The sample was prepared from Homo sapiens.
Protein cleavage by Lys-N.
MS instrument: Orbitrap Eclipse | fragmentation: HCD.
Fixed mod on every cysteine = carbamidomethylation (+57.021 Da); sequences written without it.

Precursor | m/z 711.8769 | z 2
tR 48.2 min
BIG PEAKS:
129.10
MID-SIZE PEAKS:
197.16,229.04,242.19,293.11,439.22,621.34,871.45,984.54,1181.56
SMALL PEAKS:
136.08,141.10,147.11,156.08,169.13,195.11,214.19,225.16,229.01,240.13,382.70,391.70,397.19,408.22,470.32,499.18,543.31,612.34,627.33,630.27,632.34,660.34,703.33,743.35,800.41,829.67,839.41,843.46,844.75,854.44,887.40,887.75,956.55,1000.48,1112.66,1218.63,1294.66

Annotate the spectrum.
y3 +KEY = 439.22, y7 = 839.41, y10 +LND = 1181.56, y11 +I = 1294.66, b2 +KI = 242.19, b7 = 800.41, b8 +A = 871.45, b9 +L = 984.54, b11^2 +KE = 621.34, y2-H2O = 293.11, b2-NH3 = 225.16, b7-H2O^2 = 391.70, b8-NH3 = 854.44, b11-H2O^2 = 612.34, a2 = 214.19, a8 = 843.46, a9 = 956.55, Y immonium = 136.08

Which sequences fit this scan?
KILNDDTALKEY
Confidence: confident
Other possibilities: n/a

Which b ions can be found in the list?
b2, b7, b8, b9 and b11.

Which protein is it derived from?
UV excision repair protein RAD23 homolog B (RAD23B, P54727), residues 51 to 62.